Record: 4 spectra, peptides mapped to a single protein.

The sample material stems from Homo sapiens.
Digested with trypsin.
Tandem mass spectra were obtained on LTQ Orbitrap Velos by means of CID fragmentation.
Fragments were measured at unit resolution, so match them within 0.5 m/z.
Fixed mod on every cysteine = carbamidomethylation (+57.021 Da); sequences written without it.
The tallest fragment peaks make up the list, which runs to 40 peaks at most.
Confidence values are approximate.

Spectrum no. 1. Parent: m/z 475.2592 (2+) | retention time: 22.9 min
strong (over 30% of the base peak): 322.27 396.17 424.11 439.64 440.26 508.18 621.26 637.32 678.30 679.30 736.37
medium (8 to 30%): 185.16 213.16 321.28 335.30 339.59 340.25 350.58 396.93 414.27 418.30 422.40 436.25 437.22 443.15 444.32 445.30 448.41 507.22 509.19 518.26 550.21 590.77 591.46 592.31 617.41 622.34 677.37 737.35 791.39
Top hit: ASLGLADHR[Label:13C(6)15N(4)] 99%
Annotation: 185.16 -> y1; 322.27 -> y2; 396.17 -> y7²⁺; 437.22 -> y3; 439.64 -> y8²⁺; 508.18 -> y4; 509.19 -> y4 isotope; 621.26 -> y5; 622.34 -> y5 isotope; 678.30 -> y6; 679.30 -> y6 isotope; 791.39 -> y7

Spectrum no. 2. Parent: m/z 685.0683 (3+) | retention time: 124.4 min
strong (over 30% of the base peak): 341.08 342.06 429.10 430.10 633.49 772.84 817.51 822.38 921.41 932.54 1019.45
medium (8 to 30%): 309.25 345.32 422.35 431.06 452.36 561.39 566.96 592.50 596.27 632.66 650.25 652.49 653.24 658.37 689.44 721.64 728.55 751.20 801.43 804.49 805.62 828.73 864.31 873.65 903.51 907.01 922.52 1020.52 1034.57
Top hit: SALK[Label:13C(6)15N(2)]ELATVLSDQPGLLGPK[Label:13C(6)15N(2)] 99%
Annotation: 309.25 -> y3; 345.32 -> y7²⁺; 422.35 -> y4; 561.39 -> b11²⁺; 566.96 -> y11²⁺; 592.50 -> y6; 632.66 -> y18³⁺; 650.25 -> b6 or y19-H2O³⁺; 689.44 -> y7; 804.49 -> b8-H2O; 817.51 -> y8; 822.38 -> b8; 903.51 -> b9-H2O; 921.41 -> b9; 922.52 -> b9 isotope; 932.54 -> y9; 1019.45 -> y10; 1020.52 -> y10 isotope; 1034.57 -> b10

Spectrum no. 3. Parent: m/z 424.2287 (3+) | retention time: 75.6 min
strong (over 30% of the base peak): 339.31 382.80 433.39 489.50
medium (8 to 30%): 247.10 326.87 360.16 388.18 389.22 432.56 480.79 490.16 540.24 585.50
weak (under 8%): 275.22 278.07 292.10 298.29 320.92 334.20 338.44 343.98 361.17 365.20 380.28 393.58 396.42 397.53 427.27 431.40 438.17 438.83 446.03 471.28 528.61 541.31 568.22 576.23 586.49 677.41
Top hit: EYLTSHLEIR[Label:13C(6)15N(4)] 99%
Annotation: 298.29 -> y2; 326.87 -> y8³⁺; 339.31 -> y5²⁺; 382.80 -> y6²⁺; 388.18 -> b3-H2O; 389.22 -> b3-H2O isotope; 427.27 -> y3; 433.39 -> y7²⁺; 480.79 -> y8-H2O²⁺; 489.50 -> y8²⁺; 540.24 -> y4; 541.31 -> y4 isotope; 677.41 -> y5

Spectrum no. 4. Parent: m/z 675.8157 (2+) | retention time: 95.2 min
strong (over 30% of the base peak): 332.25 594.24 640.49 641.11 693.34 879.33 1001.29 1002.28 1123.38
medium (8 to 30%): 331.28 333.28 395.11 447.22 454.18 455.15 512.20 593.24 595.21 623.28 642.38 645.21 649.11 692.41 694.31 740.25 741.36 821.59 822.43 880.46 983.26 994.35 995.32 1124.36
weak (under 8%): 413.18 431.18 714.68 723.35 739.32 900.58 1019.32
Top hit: QVEDGEVFDFR[Label:13C(6)15N(4)] 99%
Annotation: 332.25 -> y2; 431.18 -> y7-H2O²⁺; 447.22 -> y3; 454.18 -> b4-H2O; 512.20 -> b5-NH3; 594.24 -> y4; 595.21 -> y4 isotope; 693.34 -> y5; 694.31 -> y5 isotope; 739.32 -> b7-H2O; 740.25 -> b7-NH3; 741.36 -> b7-NH3 isotope; 822.43 -> y6; 879.33 -> y7; 880.46 -> y7 isotope; 994.35 -> y8; 995.32 -> y8 isotope; 1001.29 -> b9-H2O; 1002.28 -> b9-H2O isotope; 1019.32 -> b9; 1123.38 -> y9; 1124.36 -> y9 isotope

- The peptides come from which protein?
  Nck-associated protein 1 (NCKAP1, Q9Y2A7).

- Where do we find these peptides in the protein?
  SALKELATVLSDQPGLLGPK (348-367), QVEDGEVFDFR (474-484), ASLGLADHR (502-510), EYLTSHLEIR (706-715).

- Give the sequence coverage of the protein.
  Coverage = 50/1128 residues = 4%.